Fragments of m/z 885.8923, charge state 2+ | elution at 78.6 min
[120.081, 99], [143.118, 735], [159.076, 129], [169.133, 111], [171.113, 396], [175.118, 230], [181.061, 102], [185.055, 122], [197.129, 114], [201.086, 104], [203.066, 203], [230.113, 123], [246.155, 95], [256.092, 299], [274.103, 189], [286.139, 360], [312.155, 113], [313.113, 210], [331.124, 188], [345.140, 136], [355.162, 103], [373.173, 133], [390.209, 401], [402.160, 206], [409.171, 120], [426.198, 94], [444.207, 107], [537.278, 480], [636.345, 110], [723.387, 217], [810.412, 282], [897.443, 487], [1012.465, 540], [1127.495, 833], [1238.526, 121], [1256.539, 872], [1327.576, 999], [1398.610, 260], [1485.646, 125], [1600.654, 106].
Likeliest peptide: GIDSAAEDDSSSVFGSAR
Confidence: very high
Chemical formula: C71H111N21O32
Calculated monoisotopic mass: 1769.7704 Da
Intensity explained: 87%
Backbone bonds with an ion: 14 of 17
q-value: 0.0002
Organism: Chlorella vulgaris
Neutral mass: 1769.770 Da
Annotated peaks: 175.118 (y1), 246.155 (y2), 390.209 (y4), 537.278 (y5), 636.345 (y6), 810.412 (y8), 897.443 (y9), 1012.465 (y10), 1127.495 (y11), 1256.539 (y12), 1327.576 (y13), 1398.610 (y14), 1485.646 (y15), 1600.654 (y16), 171.113 (b2), 286.139 (b3), 373.173 (b4), 444.207 (b5), 1238.526 (y12-H2O), 355.162 (b4-H2O), 426.198 (b5-H2O), 143.118 (a2), 159.076 (SA internal), 185.055 (DS-H2O internal), 201.086 (AE internal), 203.066 (DS internal), 230.113 (SAA internal), 256.092 (DSA-H2O internal), 274.103 (DSA internal), 345.140 (DSAA internal), 120.081 (Imm-F)

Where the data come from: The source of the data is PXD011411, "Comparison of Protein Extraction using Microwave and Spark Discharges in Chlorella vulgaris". Biological source: Chlorella vulgaris. Conditions of this sample: material: whole cells; treatment: spark discharge; extract: pellet; time: directly processed. Enzyme: trypsin. Note that the data were acquired on Q Exactive with HCD fragmentation.